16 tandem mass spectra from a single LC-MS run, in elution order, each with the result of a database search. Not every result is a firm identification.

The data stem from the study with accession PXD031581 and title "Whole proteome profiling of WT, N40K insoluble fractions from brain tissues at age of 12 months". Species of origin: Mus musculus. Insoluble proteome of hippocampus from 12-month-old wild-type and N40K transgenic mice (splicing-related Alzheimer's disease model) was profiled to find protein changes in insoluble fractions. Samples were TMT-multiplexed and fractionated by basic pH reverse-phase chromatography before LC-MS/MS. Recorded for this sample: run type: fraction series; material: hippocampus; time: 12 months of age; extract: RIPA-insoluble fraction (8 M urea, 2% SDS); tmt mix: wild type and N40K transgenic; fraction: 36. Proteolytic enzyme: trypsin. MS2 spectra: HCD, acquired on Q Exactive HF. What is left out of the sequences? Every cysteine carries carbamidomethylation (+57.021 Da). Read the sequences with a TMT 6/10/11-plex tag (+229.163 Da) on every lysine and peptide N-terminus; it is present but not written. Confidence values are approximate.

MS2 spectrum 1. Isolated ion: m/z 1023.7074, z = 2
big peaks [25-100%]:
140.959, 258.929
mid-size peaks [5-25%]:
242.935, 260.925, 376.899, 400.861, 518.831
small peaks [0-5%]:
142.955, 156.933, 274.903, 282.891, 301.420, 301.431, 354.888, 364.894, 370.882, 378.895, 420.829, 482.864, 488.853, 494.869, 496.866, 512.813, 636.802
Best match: not identified

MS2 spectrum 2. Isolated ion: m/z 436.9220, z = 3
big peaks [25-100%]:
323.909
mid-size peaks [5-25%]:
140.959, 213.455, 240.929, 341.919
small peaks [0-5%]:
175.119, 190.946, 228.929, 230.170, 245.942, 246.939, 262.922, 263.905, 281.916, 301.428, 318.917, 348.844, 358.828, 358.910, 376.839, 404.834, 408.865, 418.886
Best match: none found

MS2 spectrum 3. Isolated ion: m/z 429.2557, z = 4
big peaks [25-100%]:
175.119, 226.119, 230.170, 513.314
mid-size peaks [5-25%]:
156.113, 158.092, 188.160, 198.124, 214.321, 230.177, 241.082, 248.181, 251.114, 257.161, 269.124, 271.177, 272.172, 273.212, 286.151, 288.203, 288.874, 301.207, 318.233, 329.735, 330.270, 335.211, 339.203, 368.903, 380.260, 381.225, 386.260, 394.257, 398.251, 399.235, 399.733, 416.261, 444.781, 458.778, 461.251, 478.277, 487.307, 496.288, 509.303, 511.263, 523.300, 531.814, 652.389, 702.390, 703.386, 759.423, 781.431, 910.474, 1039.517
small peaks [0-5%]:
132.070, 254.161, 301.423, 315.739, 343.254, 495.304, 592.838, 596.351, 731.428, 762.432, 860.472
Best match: AKEEERPQIR
ID confidence: 0.99
Close rivals: none
Mods: only the fixed ones
Error: -0.1 ppm
Order taken from the database: none
Peak assignments: 158.092 [y1-NH3]; 175.119 [y1]; 198.124 [PQ-CO internal]; 226.119 [PQ internal]; 230.170 [whole tag]; 254.161 [RP internal]; 257.161 [y4(2+)]; 271.177 [y2-NH3]; 273.212 [a1]; 286.151 [ER internal]; 288.203 [y2]; 301.207 [b1]; 329.735 [b2(2+)]; 335.211 [y5(2+)]; 339.203 [PQI internal]; 394.257 [b3(2+)]; 398.251 [y3-H2O]; 399.235 [y3-NH3]; 399.733 [y6(2+)]; 416.261 [y3]; 458.778 [b4(2+)]; 487.307 [KE internal]; 495.304 [y4-H2O]; 496.288 [y4-NH3]; 511.263 [ERPQ internal]; 513.314 [y4]; 523.300 [b5(2+)]; 592.838 [b6-NH3(2+)]; 652.389 [y5-NH3]; 781.431 [y6-NH3]; 910.474 [y7-NH3]; 1039.517 [y8-NH3]

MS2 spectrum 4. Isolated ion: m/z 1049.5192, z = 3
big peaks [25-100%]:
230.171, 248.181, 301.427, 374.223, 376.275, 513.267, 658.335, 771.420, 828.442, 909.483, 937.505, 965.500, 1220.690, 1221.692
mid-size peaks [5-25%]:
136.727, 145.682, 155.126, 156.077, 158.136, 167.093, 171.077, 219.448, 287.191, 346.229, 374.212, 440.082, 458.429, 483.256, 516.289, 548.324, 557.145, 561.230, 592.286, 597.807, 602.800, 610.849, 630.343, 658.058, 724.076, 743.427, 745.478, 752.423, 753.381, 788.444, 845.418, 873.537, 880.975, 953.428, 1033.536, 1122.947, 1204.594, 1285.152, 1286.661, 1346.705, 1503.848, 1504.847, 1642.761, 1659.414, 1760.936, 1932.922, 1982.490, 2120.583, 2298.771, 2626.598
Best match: not identified

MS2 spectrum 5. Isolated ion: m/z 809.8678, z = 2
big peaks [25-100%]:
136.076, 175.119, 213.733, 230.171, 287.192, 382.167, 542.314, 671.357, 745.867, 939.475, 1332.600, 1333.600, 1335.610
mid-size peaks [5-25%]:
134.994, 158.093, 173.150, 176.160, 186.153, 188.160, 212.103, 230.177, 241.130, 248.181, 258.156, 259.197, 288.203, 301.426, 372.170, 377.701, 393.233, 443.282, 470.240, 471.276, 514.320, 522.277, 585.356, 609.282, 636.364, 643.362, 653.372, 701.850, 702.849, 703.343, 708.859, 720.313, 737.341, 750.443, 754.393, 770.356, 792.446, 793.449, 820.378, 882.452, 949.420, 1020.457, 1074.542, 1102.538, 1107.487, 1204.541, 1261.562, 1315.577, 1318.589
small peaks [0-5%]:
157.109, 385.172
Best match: GPSAEM[Oxidation]QGYMM[Oxidation]R
ID confidence: 0.40
Close rivals: GPSAEM[Oxidation]QGYM[Oxidation]MR, probability 0.40; GPSAEMQGYM[Oxidation]M[Oxidation]R, probability 0.05
Peak assignments (top candidate): 136.076 [immonium Y]; 157.109 [y1-H2O]; 158.093 [y1-NH3]; 175.119 [y1]; 230.171 [whole tag]; 258.156 [y2-CH4SO]; 259.197 [a1]; 287.192 [b1]; 385.172 [PSAE internal]; 443.282 [a3]; 471.276 [b3]; 514.320 [a4]; 542.314 [b4]; 609.282 [y5-CH4SO]; 643.362 [a5]; 671.357 [b5]; 737.341 [y6-CH4SO]; 754.393 [b6-CH4SO]; 882.452 [b7-CH4SO]; 939.475 [b8-CH4SO]; 1102.538 [b9-CH4SO]

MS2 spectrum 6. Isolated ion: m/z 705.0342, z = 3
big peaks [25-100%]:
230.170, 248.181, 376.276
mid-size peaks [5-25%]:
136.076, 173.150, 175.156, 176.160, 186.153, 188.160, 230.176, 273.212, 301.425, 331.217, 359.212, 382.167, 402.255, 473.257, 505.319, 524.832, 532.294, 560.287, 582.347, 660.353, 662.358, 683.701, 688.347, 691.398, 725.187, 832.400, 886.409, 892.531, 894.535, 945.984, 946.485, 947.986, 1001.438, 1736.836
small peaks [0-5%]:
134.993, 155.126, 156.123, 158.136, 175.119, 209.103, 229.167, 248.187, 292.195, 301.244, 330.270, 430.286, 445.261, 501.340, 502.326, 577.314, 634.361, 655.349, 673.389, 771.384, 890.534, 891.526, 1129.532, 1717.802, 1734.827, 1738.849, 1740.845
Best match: ENSQM[Oxidation]DDKWEK
ID confidence: 0.99
Close rivals: none
Mods: oxidation on M5
Error: +2.0 ppm
Order taken from the database: M5-D6
Peak assignments: 230.170 [whole tag]; 331.217 [a1]; 359.212 [b1]; 376.276 [y1]; 445.261 [a2]; 473.257 [b2]; 505.319 [y2]; 524.832 [y4(2+)]; 532.294 [a3]; 560.287 [b3]; 582.347 [y5(2+)]; 660.353 [a4]; 673.389 [y3-H2O]; 683.701 [precursor-CH4SO(3+)]; 688.347 [b4]; 691.398 [y3]; 771.384 [b5-CH4SO]; 886.409 [b6-CH4SO]; 1001.438 [b7-CH4SO]

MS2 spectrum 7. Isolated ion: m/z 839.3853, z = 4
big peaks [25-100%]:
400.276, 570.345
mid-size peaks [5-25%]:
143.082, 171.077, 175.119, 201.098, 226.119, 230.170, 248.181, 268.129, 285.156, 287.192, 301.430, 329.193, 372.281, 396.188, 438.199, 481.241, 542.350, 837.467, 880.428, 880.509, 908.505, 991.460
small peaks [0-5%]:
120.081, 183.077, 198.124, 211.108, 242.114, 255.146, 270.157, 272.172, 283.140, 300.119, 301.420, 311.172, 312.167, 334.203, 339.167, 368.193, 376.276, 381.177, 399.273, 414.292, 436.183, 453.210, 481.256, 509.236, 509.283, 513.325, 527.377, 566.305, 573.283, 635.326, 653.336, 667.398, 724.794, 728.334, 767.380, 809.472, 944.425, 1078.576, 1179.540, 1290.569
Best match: no reliable match

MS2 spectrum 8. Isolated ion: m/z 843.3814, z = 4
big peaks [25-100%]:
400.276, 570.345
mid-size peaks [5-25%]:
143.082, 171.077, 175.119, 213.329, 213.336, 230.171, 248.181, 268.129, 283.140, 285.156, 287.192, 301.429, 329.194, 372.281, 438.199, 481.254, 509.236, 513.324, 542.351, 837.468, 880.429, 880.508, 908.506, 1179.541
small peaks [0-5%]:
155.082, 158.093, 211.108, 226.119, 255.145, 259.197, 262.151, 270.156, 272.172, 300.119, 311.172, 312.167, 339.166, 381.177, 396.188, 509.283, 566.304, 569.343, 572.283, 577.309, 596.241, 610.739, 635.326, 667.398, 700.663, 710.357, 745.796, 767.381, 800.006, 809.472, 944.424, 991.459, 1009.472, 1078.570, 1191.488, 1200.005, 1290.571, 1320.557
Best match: no reliable match

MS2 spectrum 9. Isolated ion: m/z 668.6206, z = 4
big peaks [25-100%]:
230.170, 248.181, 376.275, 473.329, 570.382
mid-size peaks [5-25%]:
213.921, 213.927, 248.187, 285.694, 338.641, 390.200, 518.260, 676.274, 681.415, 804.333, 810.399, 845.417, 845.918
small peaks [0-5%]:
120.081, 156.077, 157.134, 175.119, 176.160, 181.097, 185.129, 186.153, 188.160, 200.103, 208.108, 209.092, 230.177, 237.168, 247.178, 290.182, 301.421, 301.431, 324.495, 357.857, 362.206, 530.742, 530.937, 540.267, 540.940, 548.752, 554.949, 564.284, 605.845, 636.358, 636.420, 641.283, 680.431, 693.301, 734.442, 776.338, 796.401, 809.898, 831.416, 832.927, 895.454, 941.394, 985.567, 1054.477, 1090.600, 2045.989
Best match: unassigned

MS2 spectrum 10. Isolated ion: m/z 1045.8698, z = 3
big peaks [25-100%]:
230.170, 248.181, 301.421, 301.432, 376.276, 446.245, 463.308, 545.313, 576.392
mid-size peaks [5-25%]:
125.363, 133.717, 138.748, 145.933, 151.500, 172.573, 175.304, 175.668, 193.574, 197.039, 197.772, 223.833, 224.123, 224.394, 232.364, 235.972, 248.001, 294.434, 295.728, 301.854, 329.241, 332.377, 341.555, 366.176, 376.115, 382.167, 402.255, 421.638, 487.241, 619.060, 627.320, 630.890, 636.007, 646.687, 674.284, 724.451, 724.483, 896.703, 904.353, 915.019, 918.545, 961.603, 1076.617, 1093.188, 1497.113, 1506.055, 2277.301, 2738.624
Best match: no peptide assigned

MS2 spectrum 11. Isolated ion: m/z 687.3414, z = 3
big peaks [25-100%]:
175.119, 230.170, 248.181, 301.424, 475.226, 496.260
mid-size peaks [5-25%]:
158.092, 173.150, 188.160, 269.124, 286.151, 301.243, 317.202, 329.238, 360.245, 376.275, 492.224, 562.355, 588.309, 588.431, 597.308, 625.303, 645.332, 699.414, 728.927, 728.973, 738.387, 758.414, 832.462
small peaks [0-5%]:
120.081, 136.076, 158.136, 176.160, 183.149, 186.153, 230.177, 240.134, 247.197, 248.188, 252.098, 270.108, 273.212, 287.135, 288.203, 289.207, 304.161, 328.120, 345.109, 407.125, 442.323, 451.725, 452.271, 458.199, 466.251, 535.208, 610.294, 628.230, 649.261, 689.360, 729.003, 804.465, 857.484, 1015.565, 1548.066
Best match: unassigned

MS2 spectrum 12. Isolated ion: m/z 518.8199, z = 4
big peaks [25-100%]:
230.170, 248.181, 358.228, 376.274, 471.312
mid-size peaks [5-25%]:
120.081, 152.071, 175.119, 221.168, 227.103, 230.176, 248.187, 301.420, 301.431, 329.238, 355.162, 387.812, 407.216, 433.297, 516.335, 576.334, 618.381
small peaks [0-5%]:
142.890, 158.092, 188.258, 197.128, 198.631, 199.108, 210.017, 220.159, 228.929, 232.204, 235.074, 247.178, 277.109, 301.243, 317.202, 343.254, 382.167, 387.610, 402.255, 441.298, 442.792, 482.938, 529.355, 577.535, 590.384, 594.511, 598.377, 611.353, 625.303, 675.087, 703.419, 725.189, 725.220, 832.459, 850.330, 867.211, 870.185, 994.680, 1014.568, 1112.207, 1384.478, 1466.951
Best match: unknown

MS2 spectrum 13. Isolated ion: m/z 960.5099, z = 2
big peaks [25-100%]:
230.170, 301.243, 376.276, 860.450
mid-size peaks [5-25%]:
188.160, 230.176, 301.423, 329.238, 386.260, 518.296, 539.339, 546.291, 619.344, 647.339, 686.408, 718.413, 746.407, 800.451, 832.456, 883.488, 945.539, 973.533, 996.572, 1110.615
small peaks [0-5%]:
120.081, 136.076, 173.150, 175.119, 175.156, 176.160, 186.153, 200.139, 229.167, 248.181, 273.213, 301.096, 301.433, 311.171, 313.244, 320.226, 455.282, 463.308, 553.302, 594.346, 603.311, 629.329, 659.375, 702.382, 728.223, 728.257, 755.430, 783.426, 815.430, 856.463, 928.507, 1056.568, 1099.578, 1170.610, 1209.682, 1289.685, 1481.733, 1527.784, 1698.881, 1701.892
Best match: VGCTVNLM[Oxidation]NFYK
ID confidence: 0.99
Close rivals: none
Mods: oxidation on M8
Error: +0.1 ppm
Order taken from the database: none
Peak assignments: 120.081 [immonium F]; 136.076 [immonium Y]; 230.170 [whole tag]; 301.243 [a1]; 329.238 [b1]; 376.276 [y1]; 386.260 [b2]; 518.296 [a3]; 539.339 [y2]; 546.291 [b3]; 619.344 [a4]; 629.329 [b4-H2O]; 647.339 [b4]; 686.408 [y3]; 718.413 [a5]; 746.407 [b5]; 783.426 [y4-NH3]; 800.451 [y4]; 832.456 [a6]; 860.450 [b6]; 883.488 [y5-CH4SO]; 928.507 [precursor-CH4SO(2+)]; 945.539 [a7]; 973.533 [b7]; 996.572 [y6-CH4SO]; 1056.568 [b8-CH4SO]; 1110.615 [y7-CH4SO]; 1170.610 [b9-CH4SO]; 1209.682 [y8-CH4SO]; 1527.784 [y11-CH4SO]

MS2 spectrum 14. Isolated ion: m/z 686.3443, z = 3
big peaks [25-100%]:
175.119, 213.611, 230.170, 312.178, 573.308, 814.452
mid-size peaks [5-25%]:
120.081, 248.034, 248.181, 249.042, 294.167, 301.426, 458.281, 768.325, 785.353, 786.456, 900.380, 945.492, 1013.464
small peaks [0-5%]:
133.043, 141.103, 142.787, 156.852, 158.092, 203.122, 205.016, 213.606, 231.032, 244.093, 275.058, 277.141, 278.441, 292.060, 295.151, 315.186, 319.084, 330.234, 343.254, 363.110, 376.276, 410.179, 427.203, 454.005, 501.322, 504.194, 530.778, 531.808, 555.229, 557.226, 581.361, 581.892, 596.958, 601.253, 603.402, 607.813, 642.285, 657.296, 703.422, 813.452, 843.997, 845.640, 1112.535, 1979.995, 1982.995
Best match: no peptide assigned

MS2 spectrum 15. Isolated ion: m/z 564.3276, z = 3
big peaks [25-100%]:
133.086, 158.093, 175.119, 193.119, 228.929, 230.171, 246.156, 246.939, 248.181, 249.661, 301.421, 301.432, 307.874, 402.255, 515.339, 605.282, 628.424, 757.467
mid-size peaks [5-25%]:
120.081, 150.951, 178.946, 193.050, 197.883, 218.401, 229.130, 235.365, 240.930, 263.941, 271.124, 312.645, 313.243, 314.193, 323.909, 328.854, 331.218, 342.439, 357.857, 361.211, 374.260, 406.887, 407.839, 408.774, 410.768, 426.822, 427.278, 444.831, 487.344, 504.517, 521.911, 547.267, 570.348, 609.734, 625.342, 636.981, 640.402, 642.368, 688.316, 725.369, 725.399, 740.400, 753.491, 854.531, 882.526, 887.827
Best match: no reliable match

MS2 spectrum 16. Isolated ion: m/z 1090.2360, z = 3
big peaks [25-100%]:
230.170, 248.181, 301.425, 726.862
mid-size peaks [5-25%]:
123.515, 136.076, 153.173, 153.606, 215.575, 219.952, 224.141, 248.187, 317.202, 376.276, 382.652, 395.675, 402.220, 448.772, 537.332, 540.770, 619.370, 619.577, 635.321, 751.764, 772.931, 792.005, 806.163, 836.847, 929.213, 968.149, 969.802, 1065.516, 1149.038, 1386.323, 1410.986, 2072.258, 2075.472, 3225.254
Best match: no reliable match